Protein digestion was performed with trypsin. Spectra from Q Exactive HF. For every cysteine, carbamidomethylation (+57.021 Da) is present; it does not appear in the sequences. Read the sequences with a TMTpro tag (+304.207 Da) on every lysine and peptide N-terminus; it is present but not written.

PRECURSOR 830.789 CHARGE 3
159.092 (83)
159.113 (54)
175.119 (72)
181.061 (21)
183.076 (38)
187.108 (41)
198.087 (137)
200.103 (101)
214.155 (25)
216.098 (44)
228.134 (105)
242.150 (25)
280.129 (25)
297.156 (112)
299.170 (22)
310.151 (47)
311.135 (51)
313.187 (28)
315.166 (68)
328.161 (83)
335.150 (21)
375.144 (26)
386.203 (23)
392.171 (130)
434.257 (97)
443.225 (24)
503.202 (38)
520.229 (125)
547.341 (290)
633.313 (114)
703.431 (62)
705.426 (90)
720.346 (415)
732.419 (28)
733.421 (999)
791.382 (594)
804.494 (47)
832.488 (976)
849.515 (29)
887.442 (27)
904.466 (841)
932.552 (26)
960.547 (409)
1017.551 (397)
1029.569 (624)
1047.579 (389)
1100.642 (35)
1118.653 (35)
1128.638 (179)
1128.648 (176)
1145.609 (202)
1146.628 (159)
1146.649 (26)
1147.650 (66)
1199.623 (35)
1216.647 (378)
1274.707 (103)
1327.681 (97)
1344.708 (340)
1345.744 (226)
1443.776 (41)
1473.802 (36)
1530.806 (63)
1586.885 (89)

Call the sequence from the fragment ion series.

Precursor (3+) at m/z 830.789: neutral mass 2489.345 Da.

Series: y; read from: C-terminus; start: water plus a proton (19.018):
y1 175.119: +156.101 = R
y2 335.150: +160.031 = C(+57.02)
y3 392.171: +57.021 = G
y4 520.229: +128.058 = Q
y5 633.313: +113.084 = L/I
y6 720.346: +87.033 = S
y7 791.382: +71.036 = A
y8 904.466: +113.084 = L/I
y9 1017.551: +113.085 = L/I
y10 1145.609: +128.058 = Q
y11 1216.647: +71.038 = A
y12 1344.708: +128.061 = Q
y13 1443.776: +99.068 = V
y14 1530.806: +87.030 = S
End of the y ladder to MH+: 959.55 = a stretch that the mass alone does not identify

With a proton (1.007) as the starting point, the b ladder from the N-terminus reads:
b1 434.257: +433.250 = E with the terminal +304.21
b2 547.341: +113.084 = L/I
b3 733.421: +186.080 = W
b4 832.488: +99.067 = V
b5 960.547: +128.059 = Q
b6 1047.579: +87.032 = S
b7 1146.649: +99.070 = V
b8 1274.707: +128.058 = Q
b9 1345.744: +71.037 = A
b10 1473.802: +128.058 = Q
b11 1586.885: +113.083 = L/I

Match: ELWVQSVQAQILASLQGCR, calculated mass 2489.339 Da. Note that the steps do not separate L from I.

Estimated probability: 99%
Assigned peaks: Imm-W (159.092), int(SV-CO) (159.113), y1+ (175.119), int(SV) (187.108), int(QS-H2O) (198.087), int(QA) (200.103), int(QI-CO) (214.155), int(QS) (216.098), int(VQ) (228.134), int(QI) (242.150), int(VQS-H2O) (297.156), int(VQA) (299.170), int(AQI) (313.187), int(VQS) (315.166), int(QAQ) (328.161), y2+ (335.150), y3-NH3+ (375.144), int(SVQA) (386.203), y3+ (392.171), b1+ (434.257), int(QSVQ) (443.225), y4-NH3+ (503.202), y4+ (520.229), b2+ (547.341), y5+ (633.313), a3+ (705.426), y6+ (720.346), b3+ (733.421), y7+ (791.382), a4+ (804.494), b4+ (832.488), y8-NH3+ (887.442), y8+ (904.466), a5+ (932.552), b5+ (960.547), y9+ (1017.551), b6-H2O+ (1029.569), b6+ (1047.579), a7+ (1118.653), b7-H2O+ (1128.638), y10+ (1145.609), b7+ (1146.649), y11-NH3+ (1199.623), y11+ (1216.647), b8+ (1274.707), y12-NH3+ (1327.681), y12+ (1344.708), b9+ (1345.744), y13+ (1443.776), b10+ (1473.802), y14+ (1530.806), b11+ (1586.885)